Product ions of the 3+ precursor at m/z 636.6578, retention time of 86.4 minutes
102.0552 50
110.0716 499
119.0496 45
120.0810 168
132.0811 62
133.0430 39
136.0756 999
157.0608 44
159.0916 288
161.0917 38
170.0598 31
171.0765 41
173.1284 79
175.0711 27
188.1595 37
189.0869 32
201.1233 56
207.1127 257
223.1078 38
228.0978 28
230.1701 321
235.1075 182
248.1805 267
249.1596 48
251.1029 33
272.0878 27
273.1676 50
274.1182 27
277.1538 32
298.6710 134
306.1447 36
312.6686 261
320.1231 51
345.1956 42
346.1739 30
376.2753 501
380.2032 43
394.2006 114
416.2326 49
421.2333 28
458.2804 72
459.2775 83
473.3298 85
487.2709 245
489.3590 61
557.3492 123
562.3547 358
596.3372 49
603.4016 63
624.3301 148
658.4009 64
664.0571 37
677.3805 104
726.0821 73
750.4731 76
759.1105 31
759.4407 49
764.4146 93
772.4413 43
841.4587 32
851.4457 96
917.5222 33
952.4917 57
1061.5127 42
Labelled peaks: 136.0756 = immonium Y | 157.0608 = SS-H2O internal | 159.0916 = immonium W | 161.0917 = TS-CO internal | 171.0765 = TS-H2O internal | 173.1284 = LS-CO internal | 175.0711 = SS internal | 189.0869 = TS internal | 201.1233 = LS internal | 207.1127 = a2 | 223.1078 = SY-CO internal | 230.1701 = whole tag | 235.1075 = b2 | 249.1596 = YL-CO internal | 251.1029 = SY internal | 273.1676 = y2-NH3 2+ | 277.1538 = YL internal | 306.1447 = b3 | 376.2753 = y1 | 562.3547 = y2 | 677.3805 = y3 | 764.4146 = y4 | 851.4457 = y5 | 952.4917 = y6
ID: YAASSYLSLTSSDWK[TMT6plex] (prob. 99%)
Error: +0.0 ppm
Share of listed intensity explained: 53%
Measured neutral mass: 1906.952 Da

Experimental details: The biological source of the sample is Bos taurus. The sample: material: serum. Enzyme used for proteolysis: trypsin. The instrument was Q Exactive.